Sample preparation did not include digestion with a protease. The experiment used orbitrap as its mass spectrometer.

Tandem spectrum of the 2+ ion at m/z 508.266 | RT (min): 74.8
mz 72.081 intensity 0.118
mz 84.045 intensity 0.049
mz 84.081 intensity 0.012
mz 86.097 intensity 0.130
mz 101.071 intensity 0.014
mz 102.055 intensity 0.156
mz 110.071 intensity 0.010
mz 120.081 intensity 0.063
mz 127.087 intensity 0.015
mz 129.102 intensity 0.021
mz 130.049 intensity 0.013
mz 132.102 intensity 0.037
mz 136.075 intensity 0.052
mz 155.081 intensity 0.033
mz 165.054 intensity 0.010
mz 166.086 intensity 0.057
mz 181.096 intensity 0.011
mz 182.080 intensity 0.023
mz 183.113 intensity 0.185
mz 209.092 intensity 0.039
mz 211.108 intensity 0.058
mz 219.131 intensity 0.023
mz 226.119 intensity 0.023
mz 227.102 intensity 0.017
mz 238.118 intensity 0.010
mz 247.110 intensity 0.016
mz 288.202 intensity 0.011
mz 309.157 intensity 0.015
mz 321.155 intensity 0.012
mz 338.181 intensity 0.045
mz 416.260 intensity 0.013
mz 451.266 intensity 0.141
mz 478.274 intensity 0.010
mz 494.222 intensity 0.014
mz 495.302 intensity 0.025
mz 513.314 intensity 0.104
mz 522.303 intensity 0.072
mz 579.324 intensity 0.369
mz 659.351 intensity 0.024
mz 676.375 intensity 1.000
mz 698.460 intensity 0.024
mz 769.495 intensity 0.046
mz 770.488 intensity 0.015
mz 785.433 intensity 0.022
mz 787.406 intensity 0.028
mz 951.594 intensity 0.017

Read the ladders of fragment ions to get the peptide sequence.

The precursor at m/z 508.266 with charge 2+ has a neutral mass of 1014.517 Da.

Take water plus a proton (19.018) as the start and read the y series from the C-terminus:
y1 182.080: +163.062 = Y
y2 338.181: +156.101 = R
y3 451.266: +113.085 = L/I
y4 522.303: +71.037 = A
y5 579.324: +57.021 = G
y6 676.375: +97.051 = P
Final y -> MH+: 339.15 = residues not identified by this step

b ladder, starting at 1.007 for a proton, read from the N-terminus:
b 211.108: +210.101 = residues not identified by this step
b 494.222: +283.114 = a gap, perhaps P + W

Between the cleavages of b 211.108 and y 676.375, by the precursor mass: 129.05 = E

Combined: <gap 210.101>EPGALRY. These steps give only the mass of each gap. Leu and Ile weigh the same, so both are written L.

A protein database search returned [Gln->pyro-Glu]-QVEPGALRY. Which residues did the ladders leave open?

- [Gln->pyro-Glu]-QV: calculated 210.100, observed 210.101
Its calculated mass is 1014.513 Da, and the precursor gives 1014.517.

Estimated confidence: 99%
Ions assigned: [(182.080, "y1"), (338.181, "y2"), (451.266, "y3"), (522.303, "y4"), (579.324, "y5"), (676.375, "y6"), (211.108, "b2"), (494.222, "b5"), (321.155, "y2-NH3"), (659.351, "y6-NH3"), (787.406, "y7-H2O"), (84.045, "a1"), (183.113, "a2"), (127.087, "internal PG-CO"), (155.081, "internal PG"), (209.092, "internal EP-H2O"), (226.119, "internal PGA"), (227.102, "internal EP"), (495.302, "internal PGALR"), (72.081, "Imm-V"), (86.097, "Imm-L/I"), (101.071, "Imm-Q"), (102.055, "Imm-E"), (136.075, "Imm-Y")]